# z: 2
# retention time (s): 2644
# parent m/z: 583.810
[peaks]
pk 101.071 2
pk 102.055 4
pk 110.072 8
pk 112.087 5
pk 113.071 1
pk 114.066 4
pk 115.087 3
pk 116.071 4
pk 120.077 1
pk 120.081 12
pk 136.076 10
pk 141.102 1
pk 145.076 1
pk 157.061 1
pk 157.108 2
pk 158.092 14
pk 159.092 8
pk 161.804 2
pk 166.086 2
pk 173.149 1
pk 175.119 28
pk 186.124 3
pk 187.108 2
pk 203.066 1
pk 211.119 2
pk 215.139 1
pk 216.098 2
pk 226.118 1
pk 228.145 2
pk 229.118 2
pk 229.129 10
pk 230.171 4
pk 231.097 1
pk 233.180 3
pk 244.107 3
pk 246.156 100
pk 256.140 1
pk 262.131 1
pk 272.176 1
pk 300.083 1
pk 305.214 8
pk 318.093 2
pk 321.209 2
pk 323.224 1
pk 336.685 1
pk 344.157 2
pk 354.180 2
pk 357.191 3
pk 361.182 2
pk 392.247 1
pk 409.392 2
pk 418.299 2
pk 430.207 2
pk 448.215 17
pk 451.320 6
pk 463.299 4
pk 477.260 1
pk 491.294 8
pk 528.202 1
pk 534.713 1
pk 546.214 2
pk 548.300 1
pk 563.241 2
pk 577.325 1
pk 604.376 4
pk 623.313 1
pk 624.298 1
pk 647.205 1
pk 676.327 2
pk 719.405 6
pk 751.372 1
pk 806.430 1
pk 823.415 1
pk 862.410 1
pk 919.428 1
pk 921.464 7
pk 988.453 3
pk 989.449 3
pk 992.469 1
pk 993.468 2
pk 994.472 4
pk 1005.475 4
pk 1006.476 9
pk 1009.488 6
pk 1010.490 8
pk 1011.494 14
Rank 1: (tmtpro)-WLDSDAR
Confidence: 0.99
Lower-ranked matches: none in contention
PTMs: a TMTpro tag on the N-terminus
Formula: C45[13C]7H80N12[15N]2O16
Bond coverage: 6 of 6
Observed mass: 1165.605 Da
Order not shown by the fragments: none
Peak assignments: 112.087 imm R-NH3, 157.108 y1-H2O, 158.092 y1-NH3, 159.092 imm W, 175.119 y1, 203.066 internal-DS, 216.098 y4-NH3++, 228.145 y2-H2O, 229.118 internal-LD, 229.129 y2-NH3, 246.156 y2, 300.083 internal-DSD-H2O, 305.214 intact tag, 318.093 internal-DSD, 344.157 y3-NH3, 361.182 y3, 430.207 y4-H2O, 448.215 y4, 463.299 a1, 491.294 b1, 546.214 y5-NH3, 563.241 y5, 604.376 b2, 676.327 y6, 719.405 b3, 806.430 b4, 921.464 b5

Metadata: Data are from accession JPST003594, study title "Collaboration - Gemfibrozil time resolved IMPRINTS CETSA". Species of origin: Homo sapiens. The sample: strain: PC3; fraction: 8. Protease used: trypsin. The instrument in this experiment was Q Exactive; ions were fragmented by HCD.